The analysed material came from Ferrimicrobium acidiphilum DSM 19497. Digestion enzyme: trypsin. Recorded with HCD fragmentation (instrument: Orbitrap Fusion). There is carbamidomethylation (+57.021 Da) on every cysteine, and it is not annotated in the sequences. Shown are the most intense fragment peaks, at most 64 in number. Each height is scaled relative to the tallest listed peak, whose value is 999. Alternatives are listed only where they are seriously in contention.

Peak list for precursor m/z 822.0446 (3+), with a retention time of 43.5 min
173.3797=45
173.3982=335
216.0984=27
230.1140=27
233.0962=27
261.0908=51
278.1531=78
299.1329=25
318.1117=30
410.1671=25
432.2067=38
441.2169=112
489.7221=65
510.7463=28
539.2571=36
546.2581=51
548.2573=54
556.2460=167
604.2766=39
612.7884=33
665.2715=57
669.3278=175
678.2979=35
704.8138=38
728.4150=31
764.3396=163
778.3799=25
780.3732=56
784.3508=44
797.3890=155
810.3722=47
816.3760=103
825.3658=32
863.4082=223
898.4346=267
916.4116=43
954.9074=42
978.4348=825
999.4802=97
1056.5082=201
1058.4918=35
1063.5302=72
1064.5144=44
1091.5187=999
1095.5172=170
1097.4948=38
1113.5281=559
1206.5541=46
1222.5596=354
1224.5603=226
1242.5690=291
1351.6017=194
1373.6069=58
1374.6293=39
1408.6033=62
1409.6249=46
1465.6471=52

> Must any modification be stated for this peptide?
Yes, it has cyclisation to pyroglutamate on the N-terminus.

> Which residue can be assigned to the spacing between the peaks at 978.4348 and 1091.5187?
Gap 113.0839: leucine or isoleucine (L/I), residue mass 113.0841.

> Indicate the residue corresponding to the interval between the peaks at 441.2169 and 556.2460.
The gap is 115.0291, which matches aspartate (D), residue mass 115.0269.

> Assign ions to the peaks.
b10 1091.5187 | b9 978.4348 | y10 1113.5281 | b11 1222.5596 | y11 1242.5690 | y7 898.4346 | y11-H2O 1224.5603 | b8 863.4082 | y9 1056.5082 | b12 1351.6017 | y5 669.3278 | y10-H2O 1095.5172 | y4 556.2460 | b7 764.3396 | y6 797.3890 | y3 441.2169 | precursor-NH3+++ 816.3760 | y8 999.4802 | y2 278.1531 | a10 1063.5302 | b9++ 489.7221 | y12 1373.6069 | b6 665.2715 | y10-H2O++ 548.2573 | b14 1465.6471 | internal ME 261.0908 | b10++ 546.2581 | b8++ 432.2067 | b13++ 704.8138 | y12-H2O++ 678.2979 | y11-H2O++ 612.7884 | b16-H2O++ 825.3658 | internal MEG 318.1117 | internal TQ 230.1140 | internal GGT 216.0984 | internal ME-CO 233.0962

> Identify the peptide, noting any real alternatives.
#1 [-17.0265]-QFGPDHVVDLMEGGTTQLDYMK	confident

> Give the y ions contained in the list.
y2, y3, y4, y5, y6, y7, y8, y9, y10, y11 and y12.

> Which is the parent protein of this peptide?
Leucine-binding protein domain-containing protein (FEAC_21700, A0A0D8FSZ8), residues 138 to 159.

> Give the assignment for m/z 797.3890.
m/z 797.3890 is labelled y6, which refers to the last 6 residues (QLDYMK), charge 1+.

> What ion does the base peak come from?
Assignment for m/z 1091.5187: b10, i.e. the first 10 residues (QFGPDHVVDL), charge 1+.